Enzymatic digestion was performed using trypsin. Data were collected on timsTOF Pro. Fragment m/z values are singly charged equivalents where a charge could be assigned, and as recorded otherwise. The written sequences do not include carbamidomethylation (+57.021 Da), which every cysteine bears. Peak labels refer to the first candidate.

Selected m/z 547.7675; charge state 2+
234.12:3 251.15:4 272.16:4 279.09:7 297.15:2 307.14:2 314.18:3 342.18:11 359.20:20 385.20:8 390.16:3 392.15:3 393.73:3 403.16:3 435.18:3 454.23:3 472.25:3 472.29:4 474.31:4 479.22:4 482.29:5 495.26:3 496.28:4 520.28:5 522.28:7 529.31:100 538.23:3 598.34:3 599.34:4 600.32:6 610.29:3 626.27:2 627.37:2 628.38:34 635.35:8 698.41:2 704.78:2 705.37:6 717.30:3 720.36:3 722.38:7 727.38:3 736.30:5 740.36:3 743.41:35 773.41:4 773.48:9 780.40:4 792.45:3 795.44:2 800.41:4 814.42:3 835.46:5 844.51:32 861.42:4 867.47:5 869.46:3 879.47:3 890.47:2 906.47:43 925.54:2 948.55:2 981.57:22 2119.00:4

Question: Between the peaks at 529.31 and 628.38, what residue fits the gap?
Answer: It works out to 99.07, which fits valine (V) (residue mass 99.07).

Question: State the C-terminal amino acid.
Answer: Residue: arginine (R).

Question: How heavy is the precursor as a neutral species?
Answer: 1093.520 Da, found by subtracting 1.00728 from the m/z and multiplying the difference by 2.

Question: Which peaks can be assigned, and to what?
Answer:
ion	m/z
y3-NH3	342.18
y3	359.20
y4	472.29
y5	529.31
y6	628.38
y7	743.41
y8	906.47

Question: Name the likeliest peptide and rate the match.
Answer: GMYDVGLPSR - near certain

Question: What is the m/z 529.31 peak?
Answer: The ion observed at m/z 529.31 is y5. It represents the last 5 residues (GLPSR), charge 1+.

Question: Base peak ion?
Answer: The peak at m/z 529.31 comes from y5, that is, the last 5 residues (GLPSR), charge 1+.

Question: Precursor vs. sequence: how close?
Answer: m/z calculated: 547.7686. Resulting error: -2.0 ppm.

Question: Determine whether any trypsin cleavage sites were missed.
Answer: No, none.